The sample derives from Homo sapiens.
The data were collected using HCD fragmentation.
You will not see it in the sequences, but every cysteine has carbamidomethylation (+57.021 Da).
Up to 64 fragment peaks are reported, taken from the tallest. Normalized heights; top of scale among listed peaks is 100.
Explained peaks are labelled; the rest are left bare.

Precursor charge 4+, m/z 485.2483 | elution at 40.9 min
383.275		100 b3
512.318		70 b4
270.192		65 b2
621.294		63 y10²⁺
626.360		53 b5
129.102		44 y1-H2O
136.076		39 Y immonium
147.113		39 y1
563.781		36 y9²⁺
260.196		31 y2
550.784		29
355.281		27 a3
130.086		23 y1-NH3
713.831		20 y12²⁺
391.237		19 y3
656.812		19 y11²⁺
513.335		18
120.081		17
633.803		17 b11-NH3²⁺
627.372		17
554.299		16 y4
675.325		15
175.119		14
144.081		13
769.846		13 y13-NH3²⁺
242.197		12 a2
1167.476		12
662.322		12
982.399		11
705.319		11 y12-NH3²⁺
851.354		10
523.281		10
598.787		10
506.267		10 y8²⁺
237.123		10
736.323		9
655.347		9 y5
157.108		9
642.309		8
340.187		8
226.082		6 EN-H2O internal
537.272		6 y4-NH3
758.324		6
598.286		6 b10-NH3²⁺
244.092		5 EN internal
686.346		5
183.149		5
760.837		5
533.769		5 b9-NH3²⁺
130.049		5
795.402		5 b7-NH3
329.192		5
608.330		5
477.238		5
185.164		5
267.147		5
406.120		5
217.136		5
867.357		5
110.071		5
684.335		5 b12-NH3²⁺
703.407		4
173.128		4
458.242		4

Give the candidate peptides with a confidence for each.
#1 RLLENADDREATYMLK [near certain]

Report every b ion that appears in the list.
b2, b3, b4 and b5.

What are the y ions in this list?
y1, y2, y3, y4, y5, y8, y9, y10, y11 and y12.

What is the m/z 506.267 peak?
The ion y8²⁺ accounts for m/z 506.267: the last 8 residues (REATYMLK), charge 2+.